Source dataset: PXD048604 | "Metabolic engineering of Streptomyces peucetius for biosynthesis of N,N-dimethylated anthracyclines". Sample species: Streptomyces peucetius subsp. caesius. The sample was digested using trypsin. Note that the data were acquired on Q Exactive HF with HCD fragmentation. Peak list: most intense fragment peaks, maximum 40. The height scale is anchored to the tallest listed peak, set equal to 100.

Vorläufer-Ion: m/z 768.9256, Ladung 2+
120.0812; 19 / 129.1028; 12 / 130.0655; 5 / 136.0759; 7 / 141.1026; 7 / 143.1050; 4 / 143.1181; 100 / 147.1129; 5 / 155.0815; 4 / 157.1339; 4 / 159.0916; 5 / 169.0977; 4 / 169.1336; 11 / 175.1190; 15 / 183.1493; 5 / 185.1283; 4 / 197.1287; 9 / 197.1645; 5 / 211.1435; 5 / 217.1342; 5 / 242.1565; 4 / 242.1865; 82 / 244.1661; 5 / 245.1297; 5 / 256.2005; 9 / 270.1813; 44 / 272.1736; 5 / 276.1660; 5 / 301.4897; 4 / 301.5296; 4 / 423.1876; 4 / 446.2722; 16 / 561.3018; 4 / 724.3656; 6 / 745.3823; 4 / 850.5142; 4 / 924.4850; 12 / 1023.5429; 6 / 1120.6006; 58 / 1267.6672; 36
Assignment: (cam)-IVFPVSIYDAVTR
Certainty: medium, 65%
Labelled peaks: 120.0812 = immonium F, 136.0759 = immonium Y, 143.1181 = a1+, 169.1336 = internal PV-CO, 175.1190 = y1+, 197.1287 = internal PV, 217.1342 = internal FP-CO, 242.1865 = a2+, 245.1297 = internal FP, 270.1813 = b2+, 276.1660 = y2+, 446.2722 = y4+, 561.3018 = y5+, 724.3656 = y6+, 924.4850 = y8+, 1023.5429 = y9+, 1120.6006 = y10+, 1267.6672 = y11+